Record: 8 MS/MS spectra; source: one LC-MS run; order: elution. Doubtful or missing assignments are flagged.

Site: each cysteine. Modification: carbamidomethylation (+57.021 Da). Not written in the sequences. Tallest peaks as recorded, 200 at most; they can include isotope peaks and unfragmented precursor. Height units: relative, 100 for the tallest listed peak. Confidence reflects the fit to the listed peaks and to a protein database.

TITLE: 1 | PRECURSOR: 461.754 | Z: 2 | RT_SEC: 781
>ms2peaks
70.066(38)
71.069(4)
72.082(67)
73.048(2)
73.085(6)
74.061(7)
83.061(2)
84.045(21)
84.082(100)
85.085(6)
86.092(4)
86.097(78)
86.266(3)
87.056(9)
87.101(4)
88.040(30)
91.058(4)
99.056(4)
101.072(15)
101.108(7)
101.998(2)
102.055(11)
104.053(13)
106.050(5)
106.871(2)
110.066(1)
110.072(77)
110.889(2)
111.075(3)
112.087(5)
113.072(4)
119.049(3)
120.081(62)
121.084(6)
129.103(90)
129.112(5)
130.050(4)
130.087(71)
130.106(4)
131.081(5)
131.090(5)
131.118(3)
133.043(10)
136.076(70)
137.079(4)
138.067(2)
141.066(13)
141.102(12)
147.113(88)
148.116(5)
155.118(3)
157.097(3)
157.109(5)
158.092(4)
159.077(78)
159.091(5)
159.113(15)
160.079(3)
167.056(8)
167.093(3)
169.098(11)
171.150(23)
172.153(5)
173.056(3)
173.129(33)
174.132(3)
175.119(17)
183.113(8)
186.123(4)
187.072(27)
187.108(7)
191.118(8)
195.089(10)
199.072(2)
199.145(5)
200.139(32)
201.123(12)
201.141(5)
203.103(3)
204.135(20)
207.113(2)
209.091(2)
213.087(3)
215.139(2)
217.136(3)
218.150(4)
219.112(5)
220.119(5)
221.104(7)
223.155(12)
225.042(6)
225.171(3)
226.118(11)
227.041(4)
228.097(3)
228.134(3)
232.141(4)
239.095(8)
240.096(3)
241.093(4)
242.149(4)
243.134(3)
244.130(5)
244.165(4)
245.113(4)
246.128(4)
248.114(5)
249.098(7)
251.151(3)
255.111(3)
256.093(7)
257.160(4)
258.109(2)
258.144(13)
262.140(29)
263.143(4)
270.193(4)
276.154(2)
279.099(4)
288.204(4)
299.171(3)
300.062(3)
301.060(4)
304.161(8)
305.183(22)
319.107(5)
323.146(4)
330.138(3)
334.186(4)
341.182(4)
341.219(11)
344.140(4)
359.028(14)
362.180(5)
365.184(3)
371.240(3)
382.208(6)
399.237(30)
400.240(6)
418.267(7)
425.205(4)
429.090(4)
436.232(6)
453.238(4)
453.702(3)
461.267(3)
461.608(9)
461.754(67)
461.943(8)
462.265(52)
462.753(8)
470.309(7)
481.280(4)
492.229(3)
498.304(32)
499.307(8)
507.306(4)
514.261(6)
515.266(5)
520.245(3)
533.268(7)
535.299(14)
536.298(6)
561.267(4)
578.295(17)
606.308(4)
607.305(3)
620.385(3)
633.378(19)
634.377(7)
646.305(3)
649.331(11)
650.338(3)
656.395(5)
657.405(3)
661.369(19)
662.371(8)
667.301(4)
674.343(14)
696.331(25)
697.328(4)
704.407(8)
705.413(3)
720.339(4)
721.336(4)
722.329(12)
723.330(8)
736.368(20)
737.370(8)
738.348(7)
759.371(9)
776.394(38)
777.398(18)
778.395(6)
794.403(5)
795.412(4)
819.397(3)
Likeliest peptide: RLEVYDK
Confidence: good, 95%
Modified residues: none
Elemental formula: C41H67N11O13
Calculated monoisotopic mass: 921.4920 Da
Peak annotations: 72.082 = Imm-V; 73.085 = Imm-V isotope; 84.045 = Imm-E-18; 84.082 = Imm-K-17; 85.085 = Imm-K-17 isotope; 86.097 = Imm-L/I; 87.101 = Imm-L/I isotope; 88.040 = Imm-D; 101.108 = Imm-K; 102.055 = Imm-E; 112.087 = Imm-R-17; 129.103 = y1-18; 129.112 = a1; 130.087 = y1-17; 131.090 = y1-17 isotope; 136.076 = Imm-Y; 137.079 = Imm-Y isotope; 147.113 = y1; 148.116 = y1 isotope; 244.130 = y2-18; 245.113 = y2-17; 262.140 = y2; 263.143 = y2 isotope; 270.193 = b2; 371.240 = a3; 382.208 = b3-17; 399.237 = b3; 400.240 = b3 isotope; 425.205 = y3; 453.238 = precursor-17^2; 461.754 = precursor^2; 470.309 = a4; 481.280 = b4-17; 498.304 = b4; 499.307 = b4 isotope; 661.369 = b5; 662.371 = b5 isotope; 759.371 = b6-17; 776.394 = b6; 777.398 = b6 isotope; 778.395 = b6 2nd isotope

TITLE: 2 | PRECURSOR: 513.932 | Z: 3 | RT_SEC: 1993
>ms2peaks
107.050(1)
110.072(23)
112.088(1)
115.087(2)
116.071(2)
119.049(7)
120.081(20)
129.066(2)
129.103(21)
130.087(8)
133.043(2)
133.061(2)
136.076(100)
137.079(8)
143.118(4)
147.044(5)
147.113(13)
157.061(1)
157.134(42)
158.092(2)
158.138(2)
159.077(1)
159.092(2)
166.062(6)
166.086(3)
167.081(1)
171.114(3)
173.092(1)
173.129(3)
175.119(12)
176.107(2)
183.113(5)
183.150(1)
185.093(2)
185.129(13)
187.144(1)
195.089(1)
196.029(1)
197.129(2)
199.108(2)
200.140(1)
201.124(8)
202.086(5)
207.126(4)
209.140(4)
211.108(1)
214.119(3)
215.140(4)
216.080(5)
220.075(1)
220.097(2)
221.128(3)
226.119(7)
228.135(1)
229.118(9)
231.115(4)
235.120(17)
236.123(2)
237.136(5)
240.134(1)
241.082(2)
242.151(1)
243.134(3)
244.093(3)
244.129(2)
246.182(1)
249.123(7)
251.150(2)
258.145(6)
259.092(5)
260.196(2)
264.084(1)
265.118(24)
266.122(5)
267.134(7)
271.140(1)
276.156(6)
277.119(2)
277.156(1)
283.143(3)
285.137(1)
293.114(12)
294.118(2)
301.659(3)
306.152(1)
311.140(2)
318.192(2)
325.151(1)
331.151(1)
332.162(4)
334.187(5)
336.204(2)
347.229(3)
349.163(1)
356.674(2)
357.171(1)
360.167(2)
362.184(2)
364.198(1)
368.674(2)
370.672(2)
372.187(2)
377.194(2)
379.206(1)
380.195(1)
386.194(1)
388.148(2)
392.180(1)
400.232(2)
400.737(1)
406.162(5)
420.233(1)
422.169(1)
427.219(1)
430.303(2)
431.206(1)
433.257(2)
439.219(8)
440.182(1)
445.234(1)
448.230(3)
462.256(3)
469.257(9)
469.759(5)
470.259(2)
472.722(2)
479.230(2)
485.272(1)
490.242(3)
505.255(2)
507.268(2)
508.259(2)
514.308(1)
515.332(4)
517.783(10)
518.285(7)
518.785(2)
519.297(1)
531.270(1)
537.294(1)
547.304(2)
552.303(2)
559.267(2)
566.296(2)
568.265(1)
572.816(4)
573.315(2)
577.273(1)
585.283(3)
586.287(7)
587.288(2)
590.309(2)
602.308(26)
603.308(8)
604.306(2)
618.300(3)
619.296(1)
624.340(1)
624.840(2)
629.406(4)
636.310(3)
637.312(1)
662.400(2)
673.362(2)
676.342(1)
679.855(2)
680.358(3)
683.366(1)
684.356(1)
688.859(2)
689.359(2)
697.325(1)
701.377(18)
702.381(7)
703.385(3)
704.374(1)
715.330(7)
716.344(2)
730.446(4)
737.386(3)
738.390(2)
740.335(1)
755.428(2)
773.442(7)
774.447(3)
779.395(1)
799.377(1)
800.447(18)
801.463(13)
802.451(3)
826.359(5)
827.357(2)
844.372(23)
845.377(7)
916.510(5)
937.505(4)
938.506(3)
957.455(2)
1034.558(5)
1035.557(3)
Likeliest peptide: YEVNPHVVPQMAR
Confidence: firm, 99%
Modified residues: none
Elemental formula: C68H106N20O19S
Calculated monoisotopic mass: 1538.7664 Da
Peak annotations: 110.072 = Imm-H; 112.088 = Imm-R-17; 136.076 = Imm-Y; 137.079 = Imm-Y isotope; 158.092 = y1-17; 175.119 = y1; 265.118 = a2; 266.122 = a2 isotope; 293.114 = b2; 294.118 = b2 isotope; 301.659 = y5^2; 334.187 = internal PHV; 336.204 = internal HVV; 349.163 = internal NPH; 360.167 = y3-17; 370.672 = b6^2; 377.194 = y3; 392.180 = b3; 433.257 = internal PHVV; 448.230 = internal VNPH; 469.257 = y8^2; 469.759 = y8^2 isotope; 470.259 = y8^2 2nd isotope; 505.255 = y4; 508.259 = precursor-17^3; 517.783 = y9^2; 518.285 = y9^2 isotope; 518.785 = y9^2 2nd isotope; 566.296 = y10-17^2; 585.283 = y5-17; 602.308 = y5; 603.308 = y5 isotope; 604.306 = y5 2nd isotope; 624.340 = y11^2; 624.840 = y11^2 isotope; 679.855 = y12-18^2; 680.358 = y12-18^2 isotope; 684.356 = y6-17; 688.859 = y12^2; 689.359 = y12^2 isotope; 701.377 = y6; 702.381 = y6 isotope; 703.385 = y6 2nd isotope; 740.335 = b6; 800.447 = y7; 937.505 = y8; 938.506 = y8 isotope; 1034.558 = y9; 1035.557 = y9 isotope
Likely co-fragmented peptide: ALEEFYEK [z=2] - 147.113 = y1; 185.129 = b2; 276.156 = y2; 439.219 = y3; 586.287 = y4; 715.330 = y5; 844.372 = y6; 957.455 = y7

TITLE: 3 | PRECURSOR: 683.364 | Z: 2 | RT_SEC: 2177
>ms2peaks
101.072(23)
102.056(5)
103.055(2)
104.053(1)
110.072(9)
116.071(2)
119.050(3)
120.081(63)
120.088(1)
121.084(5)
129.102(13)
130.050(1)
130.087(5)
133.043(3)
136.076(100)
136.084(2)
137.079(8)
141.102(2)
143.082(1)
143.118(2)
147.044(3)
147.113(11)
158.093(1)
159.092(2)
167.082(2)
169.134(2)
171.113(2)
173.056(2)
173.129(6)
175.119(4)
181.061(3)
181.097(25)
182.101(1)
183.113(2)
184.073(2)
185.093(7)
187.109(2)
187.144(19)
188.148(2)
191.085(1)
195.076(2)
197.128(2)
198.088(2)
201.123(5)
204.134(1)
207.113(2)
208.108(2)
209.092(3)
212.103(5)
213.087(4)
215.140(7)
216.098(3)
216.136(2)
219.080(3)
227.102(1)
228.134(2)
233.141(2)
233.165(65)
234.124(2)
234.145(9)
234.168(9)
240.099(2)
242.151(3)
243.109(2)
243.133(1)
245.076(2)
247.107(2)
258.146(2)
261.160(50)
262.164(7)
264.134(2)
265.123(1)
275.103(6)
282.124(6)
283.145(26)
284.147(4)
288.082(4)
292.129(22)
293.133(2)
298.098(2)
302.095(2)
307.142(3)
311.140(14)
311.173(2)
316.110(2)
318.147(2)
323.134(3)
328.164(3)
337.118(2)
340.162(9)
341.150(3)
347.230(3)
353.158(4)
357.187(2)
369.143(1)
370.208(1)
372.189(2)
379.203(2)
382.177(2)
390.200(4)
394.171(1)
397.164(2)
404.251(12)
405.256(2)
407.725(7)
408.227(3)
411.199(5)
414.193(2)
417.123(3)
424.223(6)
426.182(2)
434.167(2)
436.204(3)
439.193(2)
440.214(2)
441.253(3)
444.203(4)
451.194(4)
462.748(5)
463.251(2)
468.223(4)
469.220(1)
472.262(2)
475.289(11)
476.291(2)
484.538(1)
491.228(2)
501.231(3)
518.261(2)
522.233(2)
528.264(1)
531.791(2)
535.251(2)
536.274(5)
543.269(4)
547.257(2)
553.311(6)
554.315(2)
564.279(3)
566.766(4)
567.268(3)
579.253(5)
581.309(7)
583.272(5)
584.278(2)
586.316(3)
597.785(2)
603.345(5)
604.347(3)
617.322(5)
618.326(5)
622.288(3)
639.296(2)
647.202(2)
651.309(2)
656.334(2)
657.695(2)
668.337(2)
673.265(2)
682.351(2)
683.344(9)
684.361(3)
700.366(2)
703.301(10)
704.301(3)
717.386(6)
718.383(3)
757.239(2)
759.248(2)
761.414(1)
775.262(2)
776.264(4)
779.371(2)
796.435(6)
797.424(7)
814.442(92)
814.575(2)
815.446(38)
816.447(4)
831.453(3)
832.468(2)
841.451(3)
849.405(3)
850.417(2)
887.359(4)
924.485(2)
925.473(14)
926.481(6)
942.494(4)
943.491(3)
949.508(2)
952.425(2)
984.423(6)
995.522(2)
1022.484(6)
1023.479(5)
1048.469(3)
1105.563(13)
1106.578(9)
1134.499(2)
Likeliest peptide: LFYQPNQAGLSK
Confidence: firm, 99%
Modified residues: none
Elemental formula: C63H96N16O18
Calculated monoisotopic mass: 1364.7089 Da
Peak annotations: 101.072 = Imm-Q; 120.081 = Imm-F; 121.084 = Imm-F isotope; 129.102 = y1-18; 130.087 = y1-17; 136.076 = Imm-Y; 137.079 = Imm-Y isotope; 143.118 = internal GL-28; 147.113 = y1; 171.113 = internal GL; 173.129 = internal LS-28; 183.113 = internal LS-18; 201.123 = internal LS; 212.103 = internal PN; 216.136 = y2-18; 233.165 = a2; 234.145 = y2; 234.168 = a2 isotope; 242.151 = internal AGL; 243.109 = internal NQ; 258.146 = internal GLS; 261.160 = b2; 262.164 = b2 isotope; 264.134 = internal YQ-28; 283.145 = internal FY-28; 284.147 = internal FY-28 isotope; 292.129 = internal YQ; 293.133 = internal YQ isotope; 311.140 = internal FY; 340.162 = internal QPN; 347.230 = y3; 370.208 = internal QAGL; 404.251 = y4; 405.256 = y4 isotope; 407.725 = y8^2; 408.227 = y8^2 isotope; 411.199 = internal PNQA; 424.223 = b3; 462.748 = y9-18^2; 463.251 = y9-18^2 isotope; 468.223 = internal QPNQ; 475.289 = y5; 476.291 = y5 isotope; 535.251 = b4-17; 581.309 = internal PNQAGL; 586.316 = y6-17; 603.345 = y6; 604.347 = y6 isotope; 700.366 = y7-17; 717.386 = y7; 796.435 = y8-18; 797.424 = y8-17; 814.442 = y8; 815.446 = y8 isotope; 816.447 = y8 2nd isotope; 924.485 = y9-18; 925.473 = y9-17; 926.481 = y9-17 isotope; 942.494 = y9; 943.491 = y9 isotope; 1105.563 = y10

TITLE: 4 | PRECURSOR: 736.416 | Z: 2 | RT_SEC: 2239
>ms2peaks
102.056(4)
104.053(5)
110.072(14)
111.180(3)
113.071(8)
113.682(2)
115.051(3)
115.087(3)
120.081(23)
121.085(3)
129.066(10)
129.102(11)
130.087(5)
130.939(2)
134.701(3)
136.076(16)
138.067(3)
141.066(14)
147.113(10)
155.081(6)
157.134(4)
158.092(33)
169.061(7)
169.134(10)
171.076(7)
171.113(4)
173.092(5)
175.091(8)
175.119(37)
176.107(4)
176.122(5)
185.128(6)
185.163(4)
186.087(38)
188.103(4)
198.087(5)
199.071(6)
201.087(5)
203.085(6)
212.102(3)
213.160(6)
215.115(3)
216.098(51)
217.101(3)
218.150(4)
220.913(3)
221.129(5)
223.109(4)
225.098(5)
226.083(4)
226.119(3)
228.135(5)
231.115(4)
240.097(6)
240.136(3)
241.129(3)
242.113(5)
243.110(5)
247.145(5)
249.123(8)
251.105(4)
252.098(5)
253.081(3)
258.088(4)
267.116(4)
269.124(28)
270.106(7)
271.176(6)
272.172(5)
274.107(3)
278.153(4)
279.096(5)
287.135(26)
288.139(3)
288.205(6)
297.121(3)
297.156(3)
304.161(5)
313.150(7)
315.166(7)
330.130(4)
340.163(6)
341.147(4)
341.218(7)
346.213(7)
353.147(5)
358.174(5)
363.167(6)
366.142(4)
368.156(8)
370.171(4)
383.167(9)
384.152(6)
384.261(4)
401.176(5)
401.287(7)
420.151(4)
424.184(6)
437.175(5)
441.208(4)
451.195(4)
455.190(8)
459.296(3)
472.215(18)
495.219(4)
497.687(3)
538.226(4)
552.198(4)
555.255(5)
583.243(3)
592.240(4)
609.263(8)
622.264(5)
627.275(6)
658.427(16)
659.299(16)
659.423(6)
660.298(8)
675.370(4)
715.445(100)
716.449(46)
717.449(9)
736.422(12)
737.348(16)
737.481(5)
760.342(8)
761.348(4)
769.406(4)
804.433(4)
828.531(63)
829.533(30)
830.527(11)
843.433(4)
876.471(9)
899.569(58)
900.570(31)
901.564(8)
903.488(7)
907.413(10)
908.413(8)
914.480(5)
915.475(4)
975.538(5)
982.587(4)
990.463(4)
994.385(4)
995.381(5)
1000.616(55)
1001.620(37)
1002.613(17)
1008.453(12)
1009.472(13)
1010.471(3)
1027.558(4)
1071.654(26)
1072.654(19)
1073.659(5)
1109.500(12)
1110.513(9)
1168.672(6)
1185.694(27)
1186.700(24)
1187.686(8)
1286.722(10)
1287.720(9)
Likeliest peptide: NATNATAIGGTVIIR
Confidence: firm, 99%
Modified residues: none
Elemental formula: C62H110N20O21
Calculated monoisotopic mass: 1470.8154 Da
Peak annotations: 115.051 = internal GG; 155.081 = internal AT-18; 157.134 = internal AI-28; 158.092 = a2; 169.061 = b2-17; 171.113 = internal IG; 173.092 = internal AT; 175.119 = y1; 176.122 = y1 isotope; 185.128 = internal AI; 185.163 = internal VI-28; 186.087 = b2; 188.103 = internal TN-28; 198.087 = internal TN-18; 213.160 = internal VI; 216.098 = internal TN; 217.101 = internal TN isotope; 228.135 = internal IGG; 269.124 = b3-18; 270.106 = b3-17; 271.176 = y2-17; 287.135 = b3; 288.139 = b3 isotope; 288.205 = y2; 315.166 = internal GGTV; 358.174 = internal ATNA; 383.167 = b4-18; 384.152 = b4-17; 384.261 = y3-17; 401.176 = b4; 401.287 = y3; 455.190 = b5-17; 472.215 = b5; 555.255 = b6-18; 627.275 = b7-17; 658.427 = y6; 715.445 = y7; 716.449 = y7 isotope; 717.449 = y7 2nd isotope; 828.531 = y8; 829.533 = y8 isotope; 899.569 = y9; 900.570 = y9 isotope; 1000.616 = y10; 1001.620 = y10 isotope; 1071.654 = y11; 1072.654 = y11 isotope; 1073.659 = y11 2nd isotope; 1168.672 = y12-17; 1185.694 = y12; 1186.700 = y12 isotope

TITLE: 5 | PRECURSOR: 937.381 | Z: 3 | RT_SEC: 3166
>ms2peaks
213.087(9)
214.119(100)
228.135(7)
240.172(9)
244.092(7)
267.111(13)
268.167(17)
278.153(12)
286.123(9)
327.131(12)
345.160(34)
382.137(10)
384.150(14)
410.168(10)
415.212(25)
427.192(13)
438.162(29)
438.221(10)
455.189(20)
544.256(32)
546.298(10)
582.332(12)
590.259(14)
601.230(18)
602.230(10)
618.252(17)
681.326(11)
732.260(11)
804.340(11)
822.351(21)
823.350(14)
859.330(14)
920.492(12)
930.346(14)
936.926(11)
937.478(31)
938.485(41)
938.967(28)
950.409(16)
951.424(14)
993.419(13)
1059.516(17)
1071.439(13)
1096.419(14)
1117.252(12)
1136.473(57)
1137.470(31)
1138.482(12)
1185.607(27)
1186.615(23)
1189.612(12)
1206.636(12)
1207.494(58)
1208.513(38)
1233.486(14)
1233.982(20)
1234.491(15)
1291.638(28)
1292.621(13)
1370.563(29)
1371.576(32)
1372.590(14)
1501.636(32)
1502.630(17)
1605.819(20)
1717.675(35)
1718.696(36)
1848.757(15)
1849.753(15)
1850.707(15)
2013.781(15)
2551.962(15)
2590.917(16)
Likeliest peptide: NVMPDNGAYMSEMYAGEQYDEHMK
Confidence: firm, 99%
Modified residues: none
Elemental formula: C118H172N30O42S4
Calculated monoisotopic mass: 2809.1128 Da
Peak annotations: 213.087 = internal PD; 214.119 = b2; 267.111 = internal EH; 278.153 = y2; 327.131 = internal PDN; 345.160 = b3; 382.137 = internal DEH; 384.150 = internal PDNG; 415.212 = y3; 455.189 = internal PDNGA; 544.256 = y4; 618.252 = internal PDNGAY; 804.340 = y6-18; 822.351 = y6; 823.350 = y6 isotope; 859.330 = y14^2; 950.409 = y7; 1136.473 = y9; 1137.470 = y9 isotope; 1138.482 = y9 2nd isotope; 1207.494 = y10; 1233.486 = y21^2; 1233.982 = y21^2 isotope; 1234.491 = y21^2 2nd isotope; 1370.563 = y11; 1371.576 = y11 isotope; 1372.590 = y11 2nd isotope; 1501.636 = y12; 1502.630 = y12 isotope; 1717.675 = y14; 1848.757 = y15; 1849.753 = y15 isotope

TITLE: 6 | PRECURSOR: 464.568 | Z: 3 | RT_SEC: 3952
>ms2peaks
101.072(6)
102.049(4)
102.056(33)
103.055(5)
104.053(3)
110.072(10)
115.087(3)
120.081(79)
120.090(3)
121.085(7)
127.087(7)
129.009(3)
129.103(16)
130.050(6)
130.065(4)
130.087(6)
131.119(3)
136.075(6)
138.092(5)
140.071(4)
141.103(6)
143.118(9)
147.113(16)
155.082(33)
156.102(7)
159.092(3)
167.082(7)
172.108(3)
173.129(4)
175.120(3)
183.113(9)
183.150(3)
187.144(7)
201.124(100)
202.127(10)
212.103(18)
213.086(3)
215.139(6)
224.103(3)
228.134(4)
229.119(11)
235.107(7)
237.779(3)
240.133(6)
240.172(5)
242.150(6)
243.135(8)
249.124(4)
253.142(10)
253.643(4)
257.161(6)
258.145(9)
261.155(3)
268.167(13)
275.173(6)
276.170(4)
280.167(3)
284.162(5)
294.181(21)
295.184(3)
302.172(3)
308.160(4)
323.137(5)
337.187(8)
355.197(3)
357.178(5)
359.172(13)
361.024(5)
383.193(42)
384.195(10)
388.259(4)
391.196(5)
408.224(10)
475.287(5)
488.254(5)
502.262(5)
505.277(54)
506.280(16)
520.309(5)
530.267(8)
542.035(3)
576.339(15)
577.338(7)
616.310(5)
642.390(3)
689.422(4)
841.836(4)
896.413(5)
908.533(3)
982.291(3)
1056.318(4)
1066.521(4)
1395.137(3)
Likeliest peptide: DLPGLDFEPNFK
Confidence: firm, 99%
Modified residues: none
Elemental formula: C65H94N14O20
Calculated monoisotopic mass: 1390.6769 Da
Peak annotations: 102.056 = Imm-E; 120.081 = Imm-F; 121.085 = Imm-F isotope; 127.087 = internal PG-28; 129.103 = y1-18; 130.087 = y1-17; 147.113 = y1; 155.082 = internal PG; 201.124 = a2; 202.127 = a2 isotope; 212.103 = internal PN; 229.119 = b2; 253.142 = y4^2; 253.643 = y4^2 isotope; 268.167 = internal LPG; 276.170 = y2-18; 294.181 = y2; 295.184 = y2 isotope; 308.160 = b3-18; 355.197 = a4; 359.172 = internal PNF; 383.193 = b4; 384.195 = b4 isotope; 391.196 = y6^2; 408.224 = y3; 488.254 = y4-17; 505.277 = y4; 506.280 = y4 isotope; 616.310 = y5-18; 896.413 = y7; 1066.521 = y9

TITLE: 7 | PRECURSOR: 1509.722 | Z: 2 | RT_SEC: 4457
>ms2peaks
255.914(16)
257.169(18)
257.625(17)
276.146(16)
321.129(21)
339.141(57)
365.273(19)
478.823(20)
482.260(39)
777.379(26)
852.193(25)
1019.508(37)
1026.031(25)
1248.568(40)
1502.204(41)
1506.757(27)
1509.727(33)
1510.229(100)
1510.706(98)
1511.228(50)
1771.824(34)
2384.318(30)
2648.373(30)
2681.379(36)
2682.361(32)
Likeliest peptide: NSHPIEVEIDNPNELDEIYDSITYAK
Confidence: tentative, 60%
Peak annotations: 321.129 = b3-18; 339.141 = b3; 482.260 = y4; 777.379 = b7; 1019.508 = b9; 1248.568 = b11

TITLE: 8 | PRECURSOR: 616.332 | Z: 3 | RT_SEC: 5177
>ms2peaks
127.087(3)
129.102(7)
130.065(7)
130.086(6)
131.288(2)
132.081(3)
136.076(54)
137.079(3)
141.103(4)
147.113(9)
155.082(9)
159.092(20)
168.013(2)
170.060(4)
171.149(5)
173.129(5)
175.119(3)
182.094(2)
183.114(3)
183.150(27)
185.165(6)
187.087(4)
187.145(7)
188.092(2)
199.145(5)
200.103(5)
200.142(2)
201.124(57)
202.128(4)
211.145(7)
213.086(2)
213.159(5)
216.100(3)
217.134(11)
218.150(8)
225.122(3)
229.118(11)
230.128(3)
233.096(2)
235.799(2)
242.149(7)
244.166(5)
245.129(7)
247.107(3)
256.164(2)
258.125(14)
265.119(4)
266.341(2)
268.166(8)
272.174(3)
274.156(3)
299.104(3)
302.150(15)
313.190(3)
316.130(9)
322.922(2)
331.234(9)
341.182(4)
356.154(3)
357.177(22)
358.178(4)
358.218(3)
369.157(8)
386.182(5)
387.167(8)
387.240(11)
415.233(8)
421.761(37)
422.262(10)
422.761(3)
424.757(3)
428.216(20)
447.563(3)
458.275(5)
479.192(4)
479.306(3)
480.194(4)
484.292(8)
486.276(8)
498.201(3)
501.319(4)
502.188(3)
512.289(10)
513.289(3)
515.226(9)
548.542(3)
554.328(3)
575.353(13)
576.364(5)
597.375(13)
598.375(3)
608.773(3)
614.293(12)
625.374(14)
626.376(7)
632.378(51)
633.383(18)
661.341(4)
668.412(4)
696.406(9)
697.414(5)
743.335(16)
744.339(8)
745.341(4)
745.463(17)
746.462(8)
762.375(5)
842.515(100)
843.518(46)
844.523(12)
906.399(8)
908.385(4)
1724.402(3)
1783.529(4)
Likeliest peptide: DIQAWEYVPLGPFLAK
Confidence: firm, 99%
Modified residues: none
Elemental formula: C90H131N19O23
Calculated monoisotopic mass: 1845.9665 Da
Peak annotations: 127.087 = internal GP-28; 129.102 = y1-18; 130.086 = y1-17; 136.076 = Imm-Y; 137.079 = Imm-Y isotope; 147.113 = y1; 155.082 = internal GP; 159.092 = Imm-W; 183.150 = internal PL-28; 200.103 = internal QA; 201.124 = a2; 202.128 = a2 isotope; 211.145 = internal PL; 217.134 = internal PF-28; 218.150 = y2; 229.118 = b2; 230.128 = internal AW-28; 242.149 = internal IQ; 245.129 = internal PF; 258.125 = internal AW; 268.166 = internal PLG; 302.150 = internal GPF; 313.190 = internal IQA; 316.130 = internal WE; 331.234 = y3; 357.177 = b3; 358.178 = b3 isotope; 369.157 = internal AWE-18; 386.182 = internal QAW; 387.167 = internal AWE; 415.233 = internal LGPF; 421.761 = y8^2; 422.262 = y8^2 isotope; 422.761 = y8^2 2nd isotope; 428.216 = b4; 479.192 = internal WEY; 512.289 = internal PLGPF; 513.289 = internal PLGPF isotope; 515.226 = internal QAWE; 575.353 = y5; 614.293 = b5; 625.374 = internal PLGPFL; 626.376 = internal PLGPFL isotope; 632.378 = y6; 633.383 = y6 isotope; 743.335 = b6; 744.339 = b6 isotope; 745.341 = b6 2nd isotope; 745.463 = y7; 746.462 = y7 isotope; 842.515 = y8; 843.518 = y8 isotope; 844.523 = y8 2nd isotope; 906.399 = b7

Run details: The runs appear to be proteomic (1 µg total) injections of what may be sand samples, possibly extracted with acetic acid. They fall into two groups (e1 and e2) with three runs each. enzyme=trypsin. Fragmentation | HCD.